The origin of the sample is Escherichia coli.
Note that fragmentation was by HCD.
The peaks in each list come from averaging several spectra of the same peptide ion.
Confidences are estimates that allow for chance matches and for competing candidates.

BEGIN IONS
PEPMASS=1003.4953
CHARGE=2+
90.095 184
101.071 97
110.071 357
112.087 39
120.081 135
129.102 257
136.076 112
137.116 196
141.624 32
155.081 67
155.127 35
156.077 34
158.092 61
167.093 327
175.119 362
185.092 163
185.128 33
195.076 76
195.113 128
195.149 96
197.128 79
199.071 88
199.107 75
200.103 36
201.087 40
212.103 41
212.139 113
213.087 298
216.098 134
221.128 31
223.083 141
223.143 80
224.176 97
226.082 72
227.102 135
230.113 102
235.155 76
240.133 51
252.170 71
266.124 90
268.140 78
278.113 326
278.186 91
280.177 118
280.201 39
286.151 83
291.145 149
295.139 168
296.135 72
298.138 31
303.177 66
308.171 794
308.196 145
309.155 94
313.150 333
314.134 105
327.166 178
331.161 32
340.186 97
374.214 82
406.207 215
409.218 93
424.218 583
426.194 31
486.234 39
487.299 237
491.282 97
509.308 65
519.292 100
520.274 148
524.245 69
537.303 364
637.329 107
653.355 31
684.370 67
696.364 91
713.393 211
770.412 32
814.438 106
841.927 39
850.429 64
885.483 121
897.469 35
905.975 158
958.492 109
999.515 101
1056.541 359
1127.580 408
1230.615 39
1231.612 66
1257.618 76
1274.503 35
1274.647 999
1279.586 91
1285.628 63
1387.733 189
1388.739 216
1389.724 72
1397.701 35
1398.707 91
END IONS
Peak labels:
mz,ion
175.119,y1
303.177,y2
374.214,y3
487.299,y4
713.393,y6
814.438,y7
885.483,y8
999.515,y9
1056.541,y10
1127.580,y11
1274.647,y12
1387.733,y13
158.092,y1-NH3
286.151,y2-NH3
696.364,y6-NH3
1257.618,y12-NH3
340.186,int PEL
101.071,imm. Q
112.087,imm. R-NH3
120.081,imm. F
1388.739,y13 isotope
1389.724,y13 2nd isotope
Match: M[Oxidation]PDMKLFAGNATPELAQR
P(correct): 0.70
Other contenders: MPDM[Oxidation]KLFAGNATPELAQR [0.25]
Too few site-determining ions to place the modification firmly.
Protein match: Ribose-phosphate pyrophosphokinase (prs, P0A717)
Taxon: Escherichia coli